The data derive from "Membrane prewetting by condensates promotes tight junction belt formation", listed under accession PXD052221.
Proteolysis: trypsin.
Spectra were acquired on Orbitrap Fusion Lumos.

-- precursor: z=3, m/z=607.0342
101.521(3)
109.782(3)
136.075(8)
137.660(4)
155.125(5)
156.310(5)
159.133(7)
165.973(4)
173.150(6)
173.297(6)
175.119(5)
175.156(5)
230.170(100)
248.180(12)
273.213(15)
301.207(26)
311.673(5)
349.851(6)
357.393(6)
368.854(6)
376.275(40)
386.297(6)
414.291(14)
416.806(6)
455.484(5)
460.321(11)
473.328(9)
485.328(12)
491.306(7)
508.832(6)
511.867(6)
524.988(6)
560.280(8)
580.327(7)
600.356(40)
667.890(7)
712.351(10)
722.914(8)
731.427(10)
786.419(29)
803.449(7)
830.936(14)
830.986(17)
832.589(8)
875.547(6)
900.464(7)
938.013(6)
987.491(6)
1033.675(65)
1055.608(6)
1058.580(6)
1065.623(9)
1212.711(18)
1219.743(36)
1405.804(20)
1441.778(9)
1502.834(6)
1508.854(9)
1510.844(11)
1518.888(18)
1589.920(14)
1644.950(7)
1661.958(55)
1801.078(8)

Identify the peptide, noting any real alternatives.
[+229.1629]-ALADADNSVK[+229.1629]K[+229.1629]
Match confidence: 99%

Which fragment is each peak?
tag ion 230.170 | a1 273.213 | b1 301.207 | y1 376.275 | a2 386.297 | b2 414.291 | y3++ 416.806 | y4++ 460.321 | b3 485.328 | y5-NH3++ 508.832 | b4 600.356 | y8++ 667.890 | b6 786.419 | b7 900.464 | b8 987.491 | y5 1033.675 | y7 1219.743 | y9 1405.804 | y10 1518.888

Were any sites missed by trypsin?
The sequence shows 1: after K10.

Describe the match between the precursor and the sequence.
The calculated m/z comes out at 607.0346, for an error of -0.6 ppm.